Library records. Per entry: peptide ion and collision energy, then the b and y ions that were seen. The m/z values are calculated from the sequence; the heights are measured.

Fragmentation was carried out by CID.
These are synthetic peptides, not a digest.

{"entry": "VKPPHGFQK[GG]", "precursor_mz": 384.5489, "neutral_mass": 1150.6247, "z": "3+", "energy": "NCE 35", "peak_list": [[228.171, 11, "b2"], [261.156, 4, "y1"], [280.171, 2, "b5^2"], [365.685, 61, "y5^2"], [446.245, 3, "b8^2"], [462.738, 100, "y7^2"], [526.785, 2, "y8^2"], [536.283, 1, "y3"], [593.304, 2, "y4"]]}

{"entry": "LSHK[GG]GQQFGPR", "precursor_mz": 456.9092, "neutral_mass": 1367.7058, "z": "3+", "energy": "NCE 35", "peak_list": [[169.595, 1, "b3^2"], [175.119, 4, "y1"], [201.123, 10, "b2"], [238.634, 2, "y4^2"], [272.172, 9, "y2"], [290.664, 4, "b4^2"], [302.664, 10, "y5^2"], [319.174, 5, "b5^2"], [329.193, 80, "y3"], [338.182, 13, "b3"], [366.693, 4, "y6^2"], [383.204, 35, "b6^2"], [395.204, 8, "y7^2"], [447.233, 74, "b7^2"], [476.262, 100, "y4"], [516.273, 25, "y8^2"], [520.767, 51, "b8^2"], [549.278, 10, "b9^2"], [580.320, 12, "b4"], [584.802, 52, "y9^2"], [597.804, 2, "b10^2"], [604.320, 35, "y5"], [628.318, 42, "y10^2"], [637.342, 6, "b5"], [732.379, 2, "y6"], [765.400, 10, "b6"], [789.400, 3, "y7"], [893.459, 2, "b7"]]}

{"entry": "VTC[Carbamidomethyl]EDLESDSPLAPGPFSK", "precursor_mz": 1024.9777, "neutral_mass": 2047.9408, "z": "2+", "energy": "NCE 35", "peak_list": [[478.266, 4, "y4"], [535.287, 3, "y5"], [605.224, 1, "b5"], [632.340, 100, "y6"], [703.377, 21, "y7"], [718.308, 3, "b6"], [847.350, 9, "b7"], [913.514, 21, "y9"], [924.920, 4, "y17^2"], [934.382, 3, "b8"], [1000.546, 12, "y10"], [1049.409, 6, "b9"], [1115.573, 5, "y11"], [1136.441, 11, "b10"], [1202.605, 17, "y12"], [1331.648, 8, "y13"], [1346.578, 13, "b12"], [1417.615, 68, "b13"], [1444.732, 2, "y14"], [1559.759, 2, "y15"]]}

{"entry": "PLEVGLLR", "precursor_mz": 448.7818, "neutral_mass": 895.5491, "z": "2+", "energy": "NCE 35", "peak_list": [[175.119, 4, "y1"], [211.144, 26, "b2"], [229.658, 1, "y4^2"], [279.192, 2, "y5^2"], [288.203, 4, "y2"], [340.187, 28, "b3"], [343.713, 1, "y6^2"], [400.255, 2, "y7^2"], [401.287, 9, "y3"], [439.255, 53, "b4"], [458.309, 40, "y4"], [496.277, 2, "b5"], [557.377, 42, "y5"], [609.361, 3, "b6"], [686.420, 100, "y6"], [722.445, 2, "b7"], [799.504, 16, "y7"]]}

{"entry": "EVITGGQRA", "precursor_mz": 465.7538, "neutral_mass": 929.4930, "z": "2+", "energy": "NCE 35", "peak_list": [[229.118, 22, "b2"], [246.156, 9, "y2"], [295.156, 11, "y6^2"], [342.202, 18, "b3"], [351.698, 33, "y7^2"], [374.215, 9, "y3"], [401.233, 2, "y8^2"], [421.230, 12, "b8^2"], [431.236, 27, "y4"], [443.250, 16, "b4"], [488.258, 80, "y5"], [500.271, 7, "b5"], [589.305, 100, "y6"], [685.352, 1, "b7"], [702.389, 32, "y7"]]}